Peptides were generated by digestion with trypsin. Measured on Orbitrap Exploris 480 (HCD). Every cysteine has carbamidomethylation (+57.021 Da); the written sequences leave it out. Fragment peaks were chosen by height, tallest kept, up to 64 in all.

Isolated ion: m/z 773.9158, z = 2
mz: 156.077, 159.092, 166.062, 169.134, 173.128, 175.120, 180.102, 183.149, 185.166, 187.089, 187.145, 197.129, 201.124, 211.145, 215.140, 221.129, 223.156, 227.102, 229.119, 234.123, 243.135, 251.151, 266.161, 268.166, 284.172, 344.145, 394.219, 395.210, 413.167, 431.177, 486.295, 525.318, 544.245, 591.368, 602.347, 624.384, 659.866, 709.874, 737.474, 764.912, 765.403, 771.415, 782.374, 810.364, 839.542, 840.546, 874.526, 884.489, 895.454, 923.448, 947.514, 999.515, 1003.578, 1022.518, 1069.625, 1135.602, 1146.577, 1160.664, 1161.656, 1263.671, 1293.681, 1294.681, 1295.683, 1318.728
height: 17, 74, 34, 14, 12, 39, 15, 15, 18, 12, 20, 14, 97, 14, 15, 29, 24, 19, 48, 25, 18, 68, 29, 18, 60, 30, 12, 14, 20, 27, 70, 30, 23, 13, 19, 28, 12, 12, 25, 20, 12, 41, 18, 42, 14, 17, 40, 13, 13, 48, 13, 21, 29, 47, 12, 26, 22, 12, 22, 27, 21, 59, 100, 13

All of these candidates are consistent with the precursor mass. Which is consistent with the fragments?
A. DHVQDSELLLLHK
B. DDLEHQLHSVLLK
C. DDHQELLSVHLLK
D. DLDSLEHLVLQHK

D; DLDSLEHLVLQHK.

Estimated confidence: near certain
Identified fragments: 284.172 -> y2 | 525.318 -> y4 | 624.384 -> y5 | 737.474 -> y6 | 874.526 -> y7 | 1003.578 -> y8 | 602.347 -> y10++ | 1318.728 -> y11 | 659.866 -> y11++ | 229.119 -> b2 | 344.145 -> b3 | 431.177 -> b4 | 810.364 -> b7 | 923.448 -> b8 | 1022.518 -> b9 | 1135.602 -> b10 | 1263.671 -> b11 | 266.161 -> y2-H2O | 394.219 -> y3-H2O | 395.210 -> y3-NH3 | 413.167 -> b4-H2O | 201.124 -> a2 | 782.374 -> a7 | 895.454 -> a8 | 764.912 -> precursor-H2O++ | 765.403 -> precursor-NH3++ | 215.140 -> int LE-CO | 223.156 -> int HL-CO | 243.135 -> int LE | 251.151 -> int HL